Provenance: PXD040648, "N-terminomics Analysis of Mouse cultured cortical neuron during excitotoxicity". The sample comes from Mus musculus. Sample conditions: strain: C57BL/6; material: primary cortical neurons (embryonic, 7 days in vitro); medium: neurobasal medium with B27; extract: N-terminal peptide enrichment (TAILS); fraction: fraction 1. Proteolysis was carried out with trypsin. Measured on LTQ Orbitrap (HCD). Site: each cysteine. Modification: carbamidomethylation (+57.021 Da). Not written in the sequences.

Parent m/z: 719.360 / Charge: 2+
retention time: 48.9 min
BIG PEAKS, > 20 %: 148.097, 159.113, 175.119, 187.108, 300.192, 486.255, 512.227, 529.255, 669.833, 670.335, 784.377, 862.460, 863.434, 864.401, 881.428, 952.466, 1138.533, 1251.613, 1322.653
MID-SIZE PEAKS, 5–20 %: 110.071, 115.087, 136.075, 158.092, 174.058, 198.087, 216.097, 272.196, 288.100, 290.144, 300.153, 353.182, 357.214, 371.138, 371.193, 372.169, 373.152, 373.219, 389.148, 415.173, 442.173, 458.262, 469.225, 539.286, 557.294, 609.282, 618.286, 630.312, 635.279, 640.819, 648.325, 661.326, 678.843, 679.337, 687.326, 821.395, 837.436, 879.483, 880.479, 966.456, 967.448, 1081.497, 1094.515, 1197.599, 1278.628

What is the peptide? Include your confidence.
* [+28.0313]-SALGEAPPGTPPCR | 90%

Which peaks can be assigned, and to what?
175.119	y1+
529.255	y4+
687.326	y6+
784.377	y7+
881.428	y8+
952.466	y9+
1138.533	y11+
1251.613	y12+
1322.653	y13+
187.108	b2+
300.192	b3+
357.214	b4+
486.255	b5+
557.294	b6+
158.092	y1-NH3+
415.173	y3-NH3+
512.227	y4-NH3+
864.401	y8-NH3+
539.286	b6-H2O+
159.113	a2+
272.196	a3+
458.262	a5+
300.153	internal-LGE
353.182	internal-PPGT
371.193	internal-ALGE